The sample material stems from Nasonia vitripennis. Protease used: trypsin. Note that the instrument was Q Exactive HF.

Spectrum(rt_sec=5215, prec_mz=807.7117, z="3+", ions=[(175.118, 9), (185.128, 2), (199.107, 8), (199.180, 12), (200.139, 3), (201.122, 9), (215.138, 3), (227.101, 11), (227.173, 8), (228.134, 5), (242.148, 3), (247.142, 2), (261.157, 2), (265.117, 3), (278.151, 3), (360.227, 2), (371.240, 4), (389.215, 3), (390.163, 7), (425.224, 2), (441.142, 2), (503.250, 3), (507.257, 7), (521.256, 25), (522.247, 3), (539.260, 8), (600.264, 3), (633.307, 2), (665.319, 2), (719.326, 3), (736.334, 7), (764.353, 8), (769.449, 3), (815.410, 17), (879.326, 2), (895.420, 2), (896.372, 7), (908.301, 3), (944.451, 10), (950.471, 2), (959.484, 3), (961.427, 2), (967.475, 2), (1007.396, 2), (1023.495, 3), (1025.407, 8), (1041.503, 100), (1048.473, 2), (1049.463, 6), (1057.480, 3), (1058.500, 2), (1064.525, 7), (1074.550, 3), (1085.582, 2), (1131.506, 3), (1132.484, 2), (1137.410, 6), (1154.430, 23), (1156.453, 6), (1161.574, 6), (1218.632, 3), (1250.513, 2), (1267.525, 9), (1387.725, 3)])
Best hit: VFIM(+15.99)DNC(+57.02)EELIPEYLNFMK
How sure: very high
Modified residues: oxidation on M4 and carbamidomethylation on C7
Error: +1.3 ppm
Intensity explained: 74%
Bond coverage: 14 of 18
Protein match: Heat shock protein 83 (A0A7M7GKI1)
Protein's organism: Nasonia vitripennis
Precursor neutral mass: 2420.113 Da
Peaks accounted for: 199.107 (internal-PE-CO) | 199.180 (internal-LI-CO) | 200.139 (internal-LN-CO) | 227.101 (internal-PE) | 227.173 (internal-LI) | 228.134 (internal-LN) | 247.142 (b2) | 261.157 (internal-FI) | 278.151 (y2) | 360.227 (b3) | 390.163 (internal-PEY) | 425.224 (y3) | 503.250 (internal-IPEY) | 507.257 (b4) | 521.256 (y8^2+) | 522.247 (y4-NH3) | 539.260 (y4) | 736.334 (b6) | 764.353 (internal-PEYLNF) | 815.410 (y6) | 879.326 (b7-NH3) | 896.372 (b7) | 944.451 (y7) | 1007.396 (b8-H2O) | 1023.495 (y8-H2O) | 1025.407 (b8) | 1041.503 (y8) | 1137.410 (b9-NH3) | 1154.430 (b9) | 1250.513 (b10-NH3) | 1267.525 (b10)